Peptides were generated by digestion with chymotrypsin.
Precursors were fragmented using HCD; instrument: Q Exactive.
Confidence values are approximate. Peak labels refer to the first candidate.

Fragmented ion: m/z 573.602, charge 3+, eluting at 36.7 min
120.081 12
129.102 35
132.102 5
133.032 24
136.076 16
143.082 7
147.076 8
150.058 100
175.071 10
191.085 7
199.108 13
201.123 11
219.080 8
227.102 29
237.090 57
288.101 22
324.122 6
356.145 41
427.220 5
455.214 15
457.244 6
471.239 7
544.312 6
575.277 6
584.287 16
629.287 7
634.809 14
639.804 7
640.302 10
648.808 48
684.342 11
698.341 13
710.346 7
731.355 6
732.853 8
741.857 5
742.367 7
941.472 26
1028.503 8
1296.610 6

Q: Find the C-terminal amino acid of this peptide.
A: Methionine [M].

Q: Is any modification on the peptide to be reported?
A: Nope.

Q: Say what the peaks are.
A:
150.058	y1 +M
237.090	y2 +S
324.122	y3 +S
544.312	b5
941.472	b8 +SFY
471.239	b8^2
584.287	b10^2 +PE
1296.610	b11 +E
648.808	b11^2
698.341	b12^2 +V
741.857	b13^2 +S
219.080	y2-H2O
575.277	b10-H2O^2
639.804	b11-H2O^2
732.853	b13-H2O^2
147.076	int SS-CO
175.071	int SS
199.108	int PE-CO
227.102	int PE
356.145	int PEE
455.214	int PEEV
120.081	imm(F)
136.076	imm(Y)
640.302	b11-H2O^2 M+1

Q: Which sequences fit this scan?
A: KGETKSFYPEEVSSM
Confidence: 99%

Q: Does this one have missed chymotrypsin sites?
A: Yes, 1; the enzyme did not cut after F7.

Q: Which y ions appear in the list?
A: y1, y2 and y3.

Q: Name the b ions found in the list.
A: b5, b8, b10, b11, b12 and b13.